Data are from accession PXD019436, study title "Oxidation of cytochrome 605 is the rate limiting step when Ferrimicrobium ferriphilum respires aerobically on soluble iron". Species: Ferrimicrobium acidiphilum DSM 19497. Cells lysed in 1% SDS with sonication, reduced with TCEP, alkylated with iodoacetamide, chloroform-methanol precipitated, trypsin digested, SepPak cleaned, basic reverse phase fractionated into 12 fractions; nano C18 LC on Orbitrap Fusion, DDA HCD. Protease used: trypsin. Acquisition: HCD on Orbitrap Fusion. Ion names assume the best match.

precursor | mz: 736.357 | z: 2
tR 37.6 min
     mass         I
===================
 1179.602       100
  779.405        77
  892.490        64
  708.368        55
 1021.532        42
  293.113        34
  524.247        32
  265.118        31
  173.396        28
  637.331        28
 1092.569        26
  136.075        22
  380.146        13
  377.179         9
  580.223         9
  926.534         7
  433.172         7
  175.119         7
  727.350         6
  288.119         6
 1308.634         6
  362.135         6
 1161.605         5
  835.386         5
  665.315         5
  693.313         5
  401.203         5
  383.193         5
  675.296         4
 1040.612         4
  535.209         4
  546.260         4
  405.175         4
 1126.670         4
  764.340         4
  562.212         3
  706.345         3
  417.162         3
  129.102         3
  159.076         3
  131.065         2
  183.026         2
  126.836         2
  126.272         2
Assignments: y(11) (1179.60); y(7) (779.41); y(8) (892.49); y(6) (708.37); y(9) (1021.53); b(2) (293.11); y(4) (524.25); a(2) (265.12); y(5) (637.33); y(10) (1092.57); imm Y (136.08); b(3) (380.15); y(3) (377.18); b(5) (580.22); b(4)-H2O (433.17); y(1) (175.12); precursor-H2O²⁺ (727.35); ESA internal (288.12); y(12) (1308.63); b(3)-H2O (362.14); b(8) (835.39); a(6) (665.32); b(6) (693.31); SAEL internal (401.20); b(6)-H2O (675.30); b(7) (764.34); b(5)-H2O (562.21); ESAE internal (417.16); SA internal (159.08)
Peptide: YESAELAAIFSDR - very high, 99%
Chemical formula: C65H98N16O23; Theoretical neutral mass: 1470.6991 Da; Bond coverage: 11 of 12; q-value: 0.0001; Protein: Adenylosuccinate lyase (purB, A0A0D8FWF8); Residues: 5-17; Protein's organism: Ferrimicrobium acidiphilum